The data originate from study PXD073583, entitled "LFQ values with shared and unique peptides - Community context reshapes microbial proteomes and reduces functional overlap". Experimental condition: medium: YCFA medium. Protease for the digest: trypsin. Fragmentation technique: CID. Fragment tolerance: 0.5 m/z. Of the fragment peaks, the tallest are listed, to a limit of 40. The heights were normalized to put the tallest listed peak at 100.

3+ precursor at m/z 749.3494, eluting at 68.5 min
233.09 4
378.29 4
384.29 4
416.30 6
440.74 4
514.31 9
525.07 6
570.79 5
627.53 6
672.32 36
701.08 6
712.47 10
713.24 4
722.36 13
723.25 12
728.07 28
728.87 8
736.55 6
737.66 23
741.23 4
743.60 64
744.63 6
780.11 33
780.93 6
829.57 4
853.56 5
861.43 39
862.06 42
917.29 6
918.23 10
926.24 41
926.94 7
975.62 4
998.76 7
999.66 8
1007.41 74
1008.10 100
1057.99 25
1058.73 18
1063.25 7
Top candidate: MTYEYASM(+15.99)LLM(+15.99)LDVHSPGR (near certain, 99%)
Modifications: oxidation on M8 and oxidation on M11 | Monoisotopic mass: 2245.0217 Da | Backbone bonds with an ion: 12 of 18
Annotated peaks: 233.09: b2 | 378.29: b3-H2O | 384.29: y7^2 | 416.30: y4 | 440.74: y8^2 | 514.31: y9^2 | 525.07: b4 | 570.79: y10^2 | 627.53: y11^2 | 672.32: y17^3 | 701.08: y12^2 | 741.23: b6-H2O | 743.60: precursor-H2O^3 | 780.11: y14^2 | 861.43: y15^2 | 926.24: y16^2 | 1007.41: y17^2 | 1057.99: y18^2